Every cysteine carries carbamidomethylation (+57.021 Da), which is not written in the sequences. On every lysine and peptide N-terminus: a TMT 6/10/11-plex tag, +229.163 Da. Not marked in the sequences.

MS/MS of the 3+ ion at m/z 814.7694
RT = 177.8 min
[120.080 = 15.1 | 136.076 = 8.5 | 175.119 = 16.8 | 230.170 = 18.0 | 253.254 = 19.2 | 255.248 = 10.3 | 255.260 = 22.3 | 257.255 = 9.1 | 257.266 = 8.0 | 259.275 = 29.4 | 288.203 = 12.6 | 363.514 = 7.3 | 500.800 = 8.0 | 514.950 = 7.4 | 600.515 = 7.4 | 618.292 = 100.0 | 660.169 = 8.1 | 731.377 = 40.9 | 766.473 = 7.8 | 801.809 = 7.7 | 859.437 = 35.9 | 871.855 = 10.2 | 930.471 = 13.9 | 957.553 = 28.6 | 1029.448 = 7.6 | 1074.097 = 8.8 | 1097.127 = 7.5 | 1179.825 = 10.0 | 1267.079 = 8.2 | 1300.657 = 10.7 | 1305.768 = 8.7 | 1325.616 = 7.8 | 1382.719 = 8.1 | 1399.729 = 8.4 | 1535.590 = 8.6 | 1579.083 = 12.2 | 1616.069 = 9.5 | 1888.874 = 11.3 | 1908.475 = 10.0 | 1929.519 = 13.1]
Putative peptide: SDADIQALVDNNPQMISLLR
Chance of being right: 90%
Runners-up: none
Mods: only the fixed ones
Molecular formula: C101[13C]4H177N28[15N]O35S
Error: +3.1 ppm
Intensity explained: 49%
Bond coverage: 9 of 19
Precursor neutral mass: 2441.286 Da
Fragment assignments: 175.119 = y1 | 230.170 = cleaved tag | 288.203 = y2 | 618.292 = b4 | 731.377 = b5 | 859.437 = b6 | 930.471 = b7 | 957.553 = y8 | 1300.657 = y11 | 1382.719 = y12-17 | 1399.729 = y12

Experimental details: The sample material stems from Mytilus galloprovincialis. Mediterranean mussels were challenged with waterborne Vibrio splendidus for 24 hours and hemolymph proteomes were compared with unchallenged controls. Hemocytes and serum were analysed separately, each as a TMT 10-plex of 5 control and 5 infected pools, fractionated into 8 high-pH fractions. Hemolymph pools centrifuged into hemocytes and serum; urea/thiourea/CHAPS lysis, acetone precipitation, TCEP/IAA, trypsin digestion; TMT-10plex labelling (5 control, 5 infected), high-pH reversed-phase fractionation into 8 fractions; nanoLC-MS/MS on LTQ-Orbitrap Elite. Sample conditions: run type: fraction series; material: hemocytes; tmt mix: 5 control and 5 Vibrio splendidus infected pools; fraction: high pH fraction 5. Cleaved with trypsin. Instrument | LTQ Orbitrap Elite.